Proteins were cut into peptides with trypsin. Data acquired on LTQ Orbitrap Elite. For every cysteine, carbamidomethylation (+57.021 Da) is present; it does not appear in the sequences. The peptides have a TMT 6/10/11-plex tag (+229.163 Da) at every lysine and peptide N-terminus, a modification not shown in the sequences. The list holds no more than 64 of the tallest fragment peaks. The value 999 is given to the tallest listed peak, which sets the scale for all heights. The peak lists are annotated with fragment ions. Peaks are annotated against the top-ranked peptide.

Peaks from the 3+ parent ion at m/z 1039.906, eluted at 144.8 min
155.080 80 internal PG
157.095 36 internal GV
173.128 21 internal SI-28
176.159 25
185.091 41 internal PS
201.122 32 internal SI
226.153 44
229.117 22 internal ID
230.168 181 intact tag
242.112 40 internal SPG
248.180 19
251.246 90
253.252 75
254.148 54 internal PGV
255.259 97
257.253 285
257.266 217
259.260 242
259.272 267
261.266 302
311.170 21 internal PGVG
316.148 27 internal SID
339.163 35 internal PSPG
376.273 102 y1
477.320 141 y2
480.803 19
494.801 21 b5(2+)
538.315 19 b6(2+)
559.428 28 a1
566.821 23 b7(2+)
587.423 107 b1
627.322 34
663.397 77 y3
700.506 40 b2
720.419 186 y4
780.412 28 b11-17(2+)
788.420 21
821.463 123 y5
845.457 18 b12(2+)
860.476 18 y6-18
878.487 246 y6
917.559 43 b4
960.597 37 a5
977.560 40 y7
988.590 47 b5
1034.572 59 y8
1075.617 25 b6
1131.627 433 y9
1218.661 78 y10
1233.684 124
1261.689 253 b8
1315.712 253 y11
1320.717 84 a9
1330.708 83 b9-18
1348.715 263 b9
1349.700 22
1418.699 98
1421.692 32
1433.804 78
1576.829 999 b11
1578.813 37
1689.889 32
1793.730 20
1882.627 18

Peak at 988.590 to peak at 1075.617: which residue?
It works out to 87.027, which fits serine (S) (residue mass 87.032).

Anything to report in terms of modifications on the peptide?
No modification to report.

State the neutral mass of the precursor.
Neutral mass = 3 × (m/z − 1.00728) = 3116.696 Da.

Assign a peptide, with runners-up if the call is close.
* KLCGASGESIDLLPSPGVGTGWTK, near certain, 99%

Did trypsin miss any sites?
The sequence shows 1: after K1.

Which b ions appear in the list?
b1, b2, b4, b5, b6, b7, b8, b9, b11 and b12.

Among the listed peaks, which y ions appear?
y1, y2, y3, y4, y5, y6, y7, y8, y9, y10 and y11.